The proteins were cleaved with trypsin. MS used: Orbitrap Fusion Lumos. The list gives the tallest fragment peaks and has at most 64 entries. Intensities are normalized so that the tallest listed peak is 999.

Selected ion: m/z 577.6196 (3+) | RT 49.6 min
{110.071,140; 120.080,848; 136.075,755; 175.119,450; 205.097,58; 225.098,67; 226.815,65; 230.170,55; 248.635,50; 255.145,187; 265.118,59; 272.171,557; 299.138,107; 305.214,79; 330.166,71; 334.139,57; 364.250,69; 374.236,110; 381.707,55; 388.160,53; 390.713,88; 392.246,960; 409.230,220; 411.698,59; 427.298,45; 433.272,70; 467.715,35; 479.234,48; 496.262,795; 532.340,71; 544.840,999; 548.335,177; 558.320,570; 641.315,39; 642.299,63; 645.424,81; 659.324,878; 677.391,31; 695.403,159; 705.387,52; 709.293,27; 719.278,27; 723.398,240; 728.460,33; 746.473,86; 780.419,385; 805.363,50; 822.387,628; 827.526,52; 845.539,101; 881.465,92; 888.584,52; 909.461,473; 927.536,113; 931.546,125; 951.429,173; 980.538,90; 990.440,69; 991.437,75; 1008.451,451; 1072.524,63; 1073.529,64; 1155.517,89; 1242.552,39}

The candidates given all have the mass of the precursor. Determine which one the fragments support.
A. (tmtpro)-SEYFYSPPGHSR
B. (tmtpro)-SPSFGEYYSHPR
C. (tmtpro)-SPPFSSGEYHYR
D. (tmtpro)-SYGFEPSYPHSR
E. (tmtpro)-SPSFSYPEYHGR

B ((tmtpro)-SPSFGEYYSHPR). Tally of matched b and y ions: 2 for A, 18 for B, 3 for C, 7 for D and 6 for E.

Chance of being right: 99%
Explained peaks: {"imm H": 110.071, "imm F": 120.080, "imm Y": 136.075, "y1": 175.119, "internal-FG": 205.097, "internal-SH": 225.098, "y4^2": 248.635, "y2-17": 255.145, "y2": 272.171, "cleaved tag": 305.214, "y5^2": 330.166, "internal-FGE": 334.139, "a1": 364.250, "internal-YSH": 388.160, "b1": 392.246, "y3": 409.230, "y6^2": 411.698, "y4-17": 479.234, "y4": 496.262, "a3": 548.335, "b3-18": 558.320, "y5-18": 641.315, "y5-17": 642.299, "y5": 659.324, "a4": 695.403, "b4-18": 705.387, "b4": 723.398, "b5": 780.419, "y6-17": 805.363, "y6": 822.387, "a6": 881.465, "b6": 909.461, "y7": 951.429, "y8-18": 990.440, "y8-18 M+1": 991.437, "y8": 1008.451, "b7": 1072.524, "b7 M+1": 1073.529, "y9": 1155.517, "y10": 1242.552}